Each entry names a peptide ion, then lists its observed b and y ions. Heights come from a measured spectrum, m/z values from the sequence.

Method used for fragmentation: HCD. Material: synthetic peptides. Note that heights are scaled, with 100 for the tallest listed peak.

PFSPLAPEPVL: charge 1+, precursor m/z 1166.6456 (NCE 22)
#1 [328.22, 13] [y3]
#2 [332.16, 4] [b3]
#3 [542.30, 4] [b5]
#4 [554.32, 84] [y5]
#5 [613.33, 100] [b6]
#6 [625.36, 24] [y6]
#7 [710.39, 4] [b7]
#8 [835.49, 51] [y8]
#9 [839.43, 61] [b8]
#10 [922.52, 20] [y9]
#11 [936.48, 1] [b9]
#12 [1035.55, 43] [b10]
#13 [1069.59, 1] [y10]

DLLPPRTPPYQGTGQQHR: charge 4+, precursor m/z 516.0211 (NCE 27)
#1 [175.12, 2] [y1]
#2 [229.12, 24] [b2]
#3 [312.18, 1] [y2]
#4 [313.16, 1] [y5^2]
#5 [342.20, 4] [b3]
#6 [363.69, 1] [y6^2]
#7 [392.20, 3] [y7^2]
#8 [423.54, 1] [y11^3]
#9 [440.24, 1] [y3]
#10 [456.23, 1] [y8^2]
#11 [541.61, 5] [y14^3]
#12 [568.30, 12] [y4]
#13 [573.96, 100] [y15^3]
#14 [586.28, 1] [y10^2]
#15 [611.66, 27] [y16^3]
#16 [625.32, 3] [y5]
#17 [634.81, 2] [y11^2]
#18 [726.36, 2] [y6]
#19 [763.38, 1] [y13^2]
#20 [783.39, 8] [y7]
#21 [793.46, 1] [b7]
#22 [811.91, 12] [y14^2]
#23 [860.44, 1] [y15^2]
#24 [911.44, 2] [y8]

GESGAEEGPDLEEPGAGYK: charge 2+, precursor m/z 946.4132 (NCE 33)
#1 [147.11, 4] [y1]
#2 [187.07, 6] [b2]
#3 [274.10, 3] [b3]
#4 [310.18, 4] [y2]
#5 [331.12, 2] [b4]
#6 [367.20, 12] [y3]
#7 [402.16, 6] [b5]
#8 [438.23, 3] [y4]
#9 [495.26, 4] [y5]
#10 [531.20, 5] [b6]
#11 [588.28, 3] [y11^2]
#12 [592.31, 100] [y6]
#13 [660.25, 3] [b7]
#14 [717.27, 2] [b8]
#15 [721.35, 16] [y7]
#16 [850.39, 12] [y8]
#17 [963.48, 12] [y9]
#18 [1078.51, 3] [y10]
#19 [1175.56, 20] [y11]
#20 [1232.58, 32] [y12]
#21 [1361.62, 12] [y13]
#22 [1490.66, 5] [y14]

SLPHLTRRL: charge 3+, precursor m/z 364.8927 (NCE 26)
#1 [132.10, 1] [y1]
#2 [201.12, 4] [b2]
#3 [273.18, 1] [y4^2]
#4 [288.20, 1] [y2]
#5 [329.72, 3] [y5^2]
#6 [398.25, 10] [y6^2]
#7 [403.24, 1] [b7^2]
#8 [446.78, 100] [y7^2]
#9 [503.32, 1] [y8^2]
#10 [545.35, 1] [y4]
#11 [658.44, 1] [y5]

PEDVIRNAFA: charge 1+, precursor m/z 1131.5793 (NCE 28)
#1 [342.13, 10] [b3]
#2 [441.20, 10] [b4]
#3 [554.28, 8] [b5]
#4 [710.38, 23] [b6]
#5 [790.46, 100] [y7]
#6 [895.46, 8] [b8]
#7 [905.48, 40] [y8]
#8 [1042.53, 20] [b9]

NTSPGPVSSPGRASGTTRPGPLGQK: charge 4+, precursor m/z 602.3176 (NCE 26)
#1 [147.11, 1] [y1]
#2 [216.10, 28] [b2]
#3 [303.13, 3] [b3]
#4 [527.29, 12] [y16^3]
#5 [556.30, 1] [y17^3]
#6 [585.32, 3] [y18^3]
#7 [618.34, 1] [y19^3]
#8 [650.69, 12] [y20^3]
#9 [669.70, 11] [y21^3]
#10 [702.05, 100] [y22^3]
#11 [731.06, 40] [y23^3]
#12 [754.05, 1] [b24^3]
#13 [764.74, 1] [y24^3]
#14 [790.44, 1] [y16^2]
#15 [833.95, 1] [y17^2]
#16 [877.47, 2] [y18^2]
#17 [975.53, 2] [y20^2]
#18 [1004.04, 1] [y21^2]

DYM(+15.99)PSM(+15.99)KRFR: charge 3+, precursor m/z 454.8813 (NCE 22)
#1 [175.12, 1] [y1]
#2 [279.10, 8] [b2]
#3 [420.73, 1] [y6^2]
#4 [426.13, 11] [b3]
#5 [469.26, 100] [y7^2]
#6 [542.77, 51] [y8^2]
#7 [624.30, 1] [y9^2]

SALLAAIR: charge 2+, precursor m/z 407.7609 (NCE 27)
#1 [159.08, 30] [b2]
#2 [175.12, 8] [y1]
#3 [215.64, 1] [y4^2]
#4 [272.16, 34] [b3]
#5 [288.20, 4] [y2]
#6 [328.73, 3] [y6^2]
#7 [359.24, 18] [y3]
#8 [364.24, 1] [y7^2]
#9 [385.24, 3] [b4]
#10 [430.28, 100] [y4]
#11 [456.28, 1] [b5]
#12 [543.36, 77] [y5]
#13 [656.45, 34] [y6]
#14 [727.48, 1] [y7]